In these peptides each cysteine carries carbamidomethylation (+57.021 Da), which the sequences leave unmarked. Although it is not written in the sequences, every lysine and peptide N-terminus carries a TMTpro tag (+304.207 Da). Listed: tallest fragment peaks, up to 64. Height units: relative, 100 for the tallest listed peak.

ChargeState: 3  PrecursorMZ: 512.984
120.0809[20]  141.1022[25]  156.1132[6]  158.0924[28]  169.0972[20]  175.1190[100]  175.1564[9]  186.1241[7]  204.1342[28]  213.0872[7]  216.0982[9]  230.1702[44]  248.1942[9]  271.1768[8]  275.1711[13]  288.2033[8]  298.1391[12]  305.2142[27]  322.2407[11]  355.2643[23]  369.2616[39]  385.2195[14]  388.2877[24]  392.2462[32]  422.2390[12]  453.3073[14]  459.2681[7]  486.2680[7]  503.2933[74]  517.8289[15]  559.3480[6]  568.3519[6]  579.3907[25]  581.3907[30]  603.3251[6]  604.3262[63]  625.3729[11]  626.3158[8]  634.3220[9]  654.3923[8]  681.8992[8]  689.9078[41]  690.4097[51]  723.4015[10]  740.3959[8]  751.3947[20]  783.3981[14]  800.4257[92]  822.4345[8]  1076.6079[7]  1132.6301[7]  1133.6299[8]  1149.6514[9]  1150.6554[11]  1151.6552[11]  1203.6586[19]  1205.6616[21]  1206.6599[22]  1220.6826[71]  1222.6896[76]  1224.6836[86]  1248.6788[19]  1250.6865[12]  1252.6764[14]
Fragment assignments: 175.1190 [y1], 288.2033 [y2], 503.2933 [y4], 800.4257 [y7], 369.2616 [b1²⁺], 453.3073 [b3²⁺], 517.8289 [b4²⁺], 568.3519 [b5²⁺], 625.3729 [b6²⁺], 158.0924 [y1-NH3], 271.1768 [y2-NH3], 385.2195 [y3-NH3], 486.2680 [y4-NH3], 783.3981 [y7-NH3], 559.3480 [b5-H2O²⁺], 298.1391 [internal-PAE], 626.3158 [internal-PAETNL], 305.2142 [intact tag]
Best candidate: KPAETNLR, 0.99
Modifications: only the fixed ones | Elemental formula: C55[13C]14H119N15[15N]4O19 | Cleavages seen: 6 of 7 | Measured neutral mass: 1535.930 Da | Stretches of unproven order: P2-A3

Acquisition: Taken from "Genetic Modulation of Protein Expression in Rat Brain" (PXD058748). Species: Rattus norvegicus. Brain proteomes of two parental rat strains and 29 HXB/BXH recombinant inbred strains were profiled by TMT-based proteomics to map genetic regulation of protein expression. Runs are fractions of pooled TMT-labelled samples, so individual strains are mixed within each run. Conditions of this sample: material: whole brain. Digestion: trypsin. The instrument in this experiment was Orbitrap Fusion; ions were fragmented by HCD.